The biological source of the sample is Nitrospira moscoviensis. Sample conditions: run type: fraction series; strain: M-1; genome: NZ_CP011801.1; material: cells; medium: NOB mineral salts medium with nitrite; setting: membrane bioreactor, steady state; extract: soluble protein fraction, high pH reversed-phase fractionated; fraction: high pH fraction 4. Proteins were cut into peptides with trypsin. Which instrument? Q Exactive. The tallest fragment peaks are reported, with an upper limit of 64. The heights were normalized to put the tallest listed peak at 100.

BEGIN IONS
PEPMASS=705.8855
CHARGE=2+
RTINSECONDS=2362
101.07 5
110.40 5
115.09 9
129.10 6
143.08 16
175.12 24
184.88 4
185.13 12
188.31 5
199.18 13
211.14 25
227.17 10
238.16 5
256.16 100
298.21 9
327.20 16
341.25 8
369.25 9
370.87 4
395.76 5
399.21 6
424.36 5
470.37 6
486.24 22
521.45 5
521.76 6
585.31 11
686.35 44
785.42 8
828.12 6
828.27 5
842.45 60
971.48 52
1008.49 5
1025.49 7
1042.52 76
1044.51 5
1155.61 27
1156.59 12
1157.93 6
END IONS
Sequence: AALLAEGVTVSSHR
How sure: very high, 99%
Theoretical neutral mass: 1409.7627 Da
Mass error: -4.4 ppm
Backbone bonds with an ion: 11 of 13
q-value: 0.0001
Source protein: HEPN domain-containing protein (NITMOv2_0577, A0A0K2G7T1)
Position in protein: 50-63
Protein's organism: Nitrospira moscoviensis
Neutral mass: 1409.756 Da
Fragment matches:
115.09  a2
143.08  b2
175.12  y1
185.13  internal AL
199.18  internal LL-CO
227.17  internal LL
238.16  b3-H2O
256.16  b3
298.21  internal ALL
341.25  a4
369.25  b4
399.21  y3
486.24  y4
521.76  y10 2+
585.31  y5
686.35  y6
785.42  y7
842.45  y8
971.48  y9
1025.49  y10-NH3
1042.52  y10
1155.61  y11